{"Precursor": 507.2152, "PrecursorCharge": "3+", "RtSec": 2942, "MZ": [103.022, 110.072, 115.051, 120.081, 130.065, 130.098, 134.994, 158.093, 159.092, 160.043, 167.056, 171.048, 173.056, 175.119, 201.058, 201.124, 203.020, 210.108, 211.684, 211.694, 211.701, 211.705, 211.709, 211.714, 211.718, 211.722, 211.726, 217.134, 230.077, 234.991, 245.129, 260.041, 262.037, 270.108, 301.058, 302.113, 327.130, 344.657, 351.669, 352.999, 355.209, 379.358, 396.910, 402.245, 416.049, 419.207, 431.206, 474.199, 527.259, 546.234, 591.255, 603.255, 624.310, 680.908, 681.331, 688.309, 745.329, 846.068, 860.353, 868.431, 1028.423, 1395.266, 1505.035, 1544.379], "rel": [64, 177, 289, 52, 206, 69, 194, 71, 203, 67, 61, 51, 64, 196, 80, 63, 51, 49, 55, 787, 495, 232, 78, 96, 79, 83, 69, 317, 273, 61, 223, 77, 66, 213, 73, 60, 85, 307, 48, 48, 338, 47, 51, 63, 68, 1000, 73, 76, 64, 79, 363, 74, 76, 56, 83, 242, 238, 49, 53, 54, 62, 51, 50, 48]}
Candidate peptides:
1) GGDPFWDGPGDPM[+15.9949]R	very strong, 99%
Mass error: +2.6 ppm
Matched intensity: 50%
Neutral mass: 1518.624 Da
Peak annotations: 175.119 (y1 +R), 419.207 (y3 +PM[+15.9949]), 210.108 (y3^2), 591.255 (y5 +GD), 688.309 (y6 +P), 344.657 (y6^2), 745.329 (y7 +G), 860.353 (y8 +D), 115.051 (b2 +GG), 230.077 (b3 +D), 327.130 (b4 +P), 474.199 (b5 +F), 158.093 (y1-NH3), 355.209 (y3-CH4SO), 527.259 (y5-CH4SO), 624.310 (y6-CH4SO), 681.331 (y7-CH4SO), 1028.423 (y9-H2O), 270.108 (internal GDP), 431.206 (internal PFW), 546.234 (internal DPFW), 603.255 (internal PFWDG), 120.081 (F immonium), 159.092 (W immonium)

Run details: The sample analysed here came from Homo sapiens. The study maps SUMOylation sites across the human proteome with a K0-SUMO enrichment strategy and examines co-modification with phosphorylation. U2OS cells were analysed in four replicates under control conditions and, as indicated by the CI label, after inhibition of cyclin-dependent kinases. Each sample was measured unfractionated and as seven fractions. Conditions of this sample: strain: U2OS; material: cells; extract: SUMO-modified peptides enriched; method: Q Exactive HF, fractionated; fraction: fraction 1. The protein sample was treated with trypsin for digestion. The fragmentation method was HCD.